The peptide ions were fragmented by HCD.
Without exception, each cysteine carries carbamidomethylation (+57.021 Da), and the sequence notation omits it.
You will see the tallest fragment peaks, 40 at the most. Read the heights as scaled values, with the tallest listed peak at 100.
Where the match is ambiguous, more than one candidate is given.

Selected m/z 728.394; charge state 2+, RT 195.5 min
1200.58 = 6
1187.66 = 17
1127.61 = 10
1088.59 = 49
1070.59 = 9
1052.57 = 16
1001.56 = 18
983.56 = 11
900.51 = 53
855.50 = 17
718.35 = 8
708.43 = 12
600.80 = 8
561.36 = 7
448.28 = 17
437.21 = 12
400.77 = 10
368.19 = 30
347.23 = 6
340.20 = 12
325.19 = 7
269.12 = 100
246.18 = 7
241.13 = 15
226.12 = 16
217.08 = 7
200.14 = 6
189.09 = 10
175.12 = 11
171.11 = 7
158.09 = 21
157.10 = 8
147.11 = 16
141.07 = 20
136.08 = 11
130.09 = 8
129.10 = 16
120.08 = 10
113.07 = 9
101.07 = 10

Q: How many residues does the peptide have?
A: The peptide has 13 residues.

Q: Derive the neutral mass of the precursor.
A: Take the m/z, subtract 1.00728, multiply what remains by 2, and you get 1454.773 Da.

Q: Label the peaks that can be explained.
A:
y1: 175.12
y8: 900.51
y9: 1001.56
y10: 1088.59
y11: 1187.66
b1: 141.07
b2: 269.12
b3: 368.19
y1-NH3: 158.09
y10-H2O: 1070.59
b4-H2O: 437.21
a1: 113.07
a2: 241.13
a3: 340.20
int ST: 189.09
immonium Q: 101.07

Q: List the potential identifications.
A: [Carbamyl]-PQVSTPTLVEVSR, 0.99

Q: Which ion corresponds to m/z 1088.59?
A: That's y10 at m/z 1088.59, in other words the last 10 residues (STPTLVEVSR), charge 1+.

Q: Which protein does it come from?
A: Albumin (ALB, P02768), residues 440 to 452.

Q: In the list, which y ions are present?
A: y1, y8, y9, y10 and y11.

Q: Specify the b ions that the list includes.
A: b1, b2 and b3.